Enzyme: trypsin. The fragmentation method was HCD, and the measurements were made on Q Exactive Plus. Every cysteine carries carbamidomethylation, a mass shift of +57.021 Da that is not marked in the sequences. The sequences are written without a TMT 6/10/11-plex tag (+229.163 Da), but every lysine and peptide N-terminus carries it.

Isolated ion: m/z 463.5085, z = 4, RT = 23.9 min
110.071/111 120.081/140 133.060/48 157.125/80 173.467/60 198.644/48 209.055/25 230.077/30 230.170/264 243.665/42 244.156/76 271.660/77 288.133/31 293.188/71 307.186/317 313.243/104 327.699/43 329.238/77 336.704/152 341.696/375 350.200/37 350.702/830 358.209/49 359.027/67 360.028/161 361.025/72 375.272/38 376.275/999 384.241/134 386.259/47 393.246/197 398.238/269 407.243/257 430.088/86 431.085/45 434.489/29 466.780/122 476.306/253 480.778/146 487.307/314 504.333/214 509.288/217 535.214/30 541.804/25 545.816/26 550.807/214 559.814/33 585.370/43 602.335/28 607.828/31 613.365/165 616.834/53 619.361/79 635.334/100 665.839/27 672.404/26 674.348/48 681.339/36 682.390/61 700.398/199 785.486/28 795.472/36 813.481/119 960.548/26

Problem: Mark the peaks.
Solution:
* 110.071 = imm. H
* 120.081 = imm. F
* 230.077 = int. ND
* 230.170 = cleaved tag
* 244.156 = y2-NH3++
* 307.186 = b3++
* 329.238 = b1+
* 341.696 = b4-H2O++
* 350.702 = b4++
* 376.275 = y1+
* 398.238 = b5-H2O++
* 407.243 = b5++
* 476.306 = b2+
* 480.778 = b6++
* 487.307 = y2-NH3+
* 504.333 = y2+
* 509.288 = b7++
* 550.807 = b8-H2O++
* 559.814 = b8++
* 585.370 = a3+
* 602.335 = y3-NH3+
* 607.828 = b9-H2O++
* 613.365 = b3+
* 616.834 = b9++
* 619.361 = y3+
* 665.839 = b10-NH3++
* 672.404 = a4+
* 674.348 = b10++
* 682.390 = b4-H2O+
* 700.398 = b4+
* 785.486 = a5+
* 795.472 = b5-H2O+
* 813.481 = b5+
* 960.548 = b6+

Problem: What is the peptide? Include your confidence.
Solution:
  VFHSLFGTNDQK (confidence 99%)